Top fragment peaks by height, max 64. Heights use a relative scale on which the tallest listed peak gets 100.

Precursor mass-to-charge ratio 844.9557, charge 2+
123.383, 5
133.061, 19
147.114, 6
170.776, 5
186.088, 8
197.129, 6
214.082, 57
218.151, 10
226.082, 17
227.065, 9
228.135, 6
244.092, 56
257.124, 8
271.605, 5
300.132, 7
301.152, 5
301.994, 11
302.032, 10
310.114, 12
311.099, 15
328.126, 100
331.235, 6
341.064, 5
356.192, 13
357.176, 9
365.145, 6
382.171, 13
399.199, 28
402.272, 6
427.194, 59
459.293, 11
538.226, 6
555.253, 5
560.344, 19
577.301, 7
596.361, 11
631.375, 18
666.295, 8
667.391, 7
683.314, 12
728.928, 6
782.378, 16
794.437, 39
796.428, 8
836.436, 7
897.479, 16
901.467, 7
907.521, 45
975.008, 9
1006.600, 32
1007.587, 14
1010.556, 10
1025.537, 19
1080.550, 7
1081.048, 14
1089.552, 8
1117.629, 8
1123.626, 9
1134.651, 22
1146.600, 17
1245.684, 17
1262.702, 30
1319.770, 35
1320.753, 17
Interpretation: [Formyl]-GQNVQQVIYATGALAK (confidence 0.85) or none of these (confidence 0.15)
PTMs: formylation on the N-terminus | Monoisotopic mass: 1687.8893 Da | Error: +4.4 ppm | Share of listed intensity explained: 61% | Cleavages seen: 14 of 15 | Protein's organism: Homo sapiens
Fragment matches:
123.383, 5 ?
133.061, 19 ?
147.114, 6 y1
170.776, 5 ?
186.088, 8 a2
197.129, 6 ?
214.082, 57 b2
218.151, 10 y2
226.082, 17 ?
227.065, 9 ?
228.135, 6 internal-VQ
244.092, 56 ?
257.124, 8 internal-QQ
271.605, 5 ?
300.132, 7 a3
301.152, 5 internal-ATGA
301.994, 11 ?
302.032, 10 ?
310.114, 12 b3-18
311.099, 15 b3-17
328.126, 100 b3
331.235, 6 y3
341.064, 5 ?
356.192, 13 internal-VQQ
357.176, 9 ?
365.145, 6 ?
382.171, 13 ?
399.199, 28 a4
402.272, 6 y4
427.194, 59 b4
459.293, 11 y5
538.226, 6 b5-17
555.253, 5 b5
560.344, 19 y6
577.301, 7 ?
596.361, 11 ?
631.375, 18 y7
666.295, 8 ?
667.391, 7 ?
683.314, 12 b6
728.928, 6 ?
782.378, 16 b7
794.437, 39 y8
796.428, 8 ?
836.436, 7 precursor-17^2
897.479, 16 ?
901.467, 7 ?
907.521, 45 y9
975.008, 9 ?
1006.600, 32 y10
1007.587, 14 ?
1010.556, 10 ?
1025.537, 19 ?
1080.550, 7 ?
1081.048, 14 ?
1089.552, 8 ?
1117.629, 8 y11-17
1123.626, 9 ?
1134.651, 22 y11
1146.600, 17 ?
1245.684, 17 y12-17
1262.702, 30 y12
1319.770, 35 ?
1320.753, 17 ?

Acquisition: The material is from Homo sapiens. For digestion, trypsin was used. Fragmentation was done with HCD.